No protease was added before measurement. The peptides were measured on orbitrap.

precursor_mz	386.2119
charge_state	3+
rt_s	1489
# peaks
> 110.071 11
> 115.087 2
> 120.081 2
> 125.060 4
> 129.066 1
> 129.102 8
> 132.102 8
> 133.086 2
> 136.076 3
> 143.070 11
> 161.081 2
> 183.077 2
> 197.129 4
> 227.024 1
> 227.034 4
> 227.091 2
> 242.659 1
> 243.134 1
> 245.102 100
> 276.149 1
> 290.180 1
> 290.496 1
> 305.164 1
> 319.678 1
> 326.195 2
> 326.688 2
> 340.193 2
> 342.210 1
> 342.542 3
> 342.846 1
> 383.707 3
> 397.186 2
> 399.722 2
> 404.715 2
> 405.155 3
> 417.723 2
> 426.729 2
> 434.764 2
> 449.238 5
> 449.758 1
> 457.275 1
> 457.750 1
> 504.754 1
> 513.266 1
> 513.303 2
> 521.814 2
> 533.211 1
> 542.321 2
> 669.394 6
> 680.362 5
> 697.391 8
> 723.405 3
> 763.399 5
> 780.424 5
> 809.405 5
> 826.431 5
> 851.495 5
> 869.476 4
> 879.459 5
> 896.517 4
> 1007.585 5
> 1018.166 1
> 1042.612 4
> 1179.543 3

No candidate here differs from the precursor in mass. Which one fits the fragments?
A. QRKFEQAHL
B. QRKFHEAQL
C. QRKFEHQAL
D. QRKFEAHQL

It is B, QRKFHEAQL. Matches among the b and y ions: 3 for A, 5 for B, 3 for C and 3 for D.

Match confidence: confident, 99%
Peak identities:
mz,ion
110.071,immonium H
697.391,b5
132.102,y1
669.394,a5
809.405,b6-NH3
879.459,b7-H2O
449.238,b7^2
826.431,b6
680.362,b5-NH3
404.715,b6-H2O^2
120.081,immonium F
340.193,b5-H2O^2
542.321,b4-H2O
243.134,y2-NH3
513.266,b8^2
504.754,b8-NH3^2